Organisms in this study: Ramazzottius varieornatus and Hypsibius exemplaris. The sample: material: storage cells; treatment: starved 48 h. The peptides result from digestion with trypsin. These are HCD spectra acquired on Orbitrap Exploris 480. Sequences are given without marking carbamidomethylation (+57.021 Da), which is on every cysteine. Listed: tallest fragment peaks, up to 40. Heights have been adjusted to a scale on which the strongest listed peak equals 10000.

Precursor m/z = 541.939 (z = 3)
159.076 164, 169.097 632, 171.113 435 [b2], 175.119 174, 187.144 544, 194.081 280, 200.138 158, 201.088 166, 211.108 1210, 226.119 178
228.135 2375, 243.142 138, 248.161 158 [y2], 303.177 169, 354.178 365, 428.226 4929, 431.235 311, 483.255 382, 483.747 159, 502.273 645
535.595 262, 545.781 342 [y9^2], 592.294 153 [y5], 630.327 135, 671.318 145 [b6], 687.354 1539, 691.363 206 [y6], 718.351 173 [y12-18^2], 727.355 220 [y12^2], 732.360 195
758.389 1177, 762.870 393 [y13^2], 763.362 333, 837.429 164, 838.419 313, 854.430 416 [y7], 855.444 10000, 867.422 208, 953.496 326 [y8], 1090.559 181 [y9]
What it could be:
#1 VAEAYHVYVTENTK (90%)
Molecular formula: C73H110N18O24; Calculated mass: 1622.7940 Da; Backbone bonds with an ion: 8 of 13; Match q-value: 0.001; Observed mass: 1622.795 Da; Order not fixed by the main ion series: E3-Y5, T10-N12, T13-K14